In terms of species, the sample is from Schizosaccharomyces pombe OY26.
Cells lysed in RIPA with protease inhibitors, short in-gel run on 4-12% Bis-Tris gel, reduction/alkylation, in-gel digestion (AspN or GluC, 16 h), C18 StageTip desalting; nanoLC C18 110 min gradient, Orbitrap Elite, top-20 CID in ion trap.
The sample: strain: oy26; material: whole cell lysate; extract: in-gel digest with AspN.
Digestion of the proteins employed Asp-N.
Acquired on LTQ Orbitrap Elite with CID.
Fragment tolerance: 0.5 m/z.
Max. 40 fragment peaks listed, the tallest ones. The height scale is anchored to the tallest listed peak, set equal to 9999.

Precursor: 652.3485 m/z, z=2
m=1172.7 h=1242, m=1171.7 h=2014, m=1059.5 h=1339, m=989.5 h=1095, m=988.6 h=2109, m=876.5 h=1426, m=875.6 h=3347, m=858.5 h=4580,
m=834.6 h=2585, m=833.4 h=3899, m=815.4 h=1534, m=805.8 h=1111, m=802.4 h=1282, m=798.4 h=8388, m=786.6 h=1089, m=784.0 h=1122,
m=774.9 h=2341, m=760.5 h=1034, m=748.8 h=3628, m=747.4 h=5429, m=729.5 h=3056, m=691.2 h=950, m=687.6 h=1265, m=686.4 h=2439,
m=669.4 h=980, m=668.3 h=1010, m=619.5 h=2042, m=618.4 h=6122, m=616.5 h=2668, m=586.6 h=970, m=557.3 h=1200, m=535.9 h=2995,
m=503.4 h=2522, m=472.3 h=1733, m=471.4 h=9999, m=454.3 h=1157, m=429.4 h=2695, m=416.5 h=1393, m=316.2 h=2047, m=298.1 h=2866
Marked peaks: 298.1 b3-H2O | 316.2 b3 | 429.4 b4 | 454.3 y4-NH3 | 471.4 y4 | 472.3 y4 isotope | 557.3 b5 | 618.4 y5 | 619.5 y5 isotope | 668.3 b6-H2O | 686.4 b6 | 687.6 b6 isotope | 747.4 y6 | 815.4 b7-H2O | 833.4 b7 | 834.6 b7 isotope | 858.5 y7-NH3 | 875.6 y7 | 876.5 y7 isotope | 988.6 y8 | 989.5 y8 isotope | 1171.7 b10 | 1172.7 b10 isotope
Peptide candidates:
  DSILQEFPKLN (confidence 99%)
Modifications: none
Molecular formula: C59H94N14O19
Calculated mass: 1302.6820 Da
Precursor error: +0.4 ppm
Intensity explained: 63%
Backbone bonds with an ion: 6 of 10
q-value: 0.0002
Protein: Probable nucleolar GTP-binding protein 1 (nog1, O94659)
Location: 63-73
Residues the ladder does not order: D1-I3, P8-L10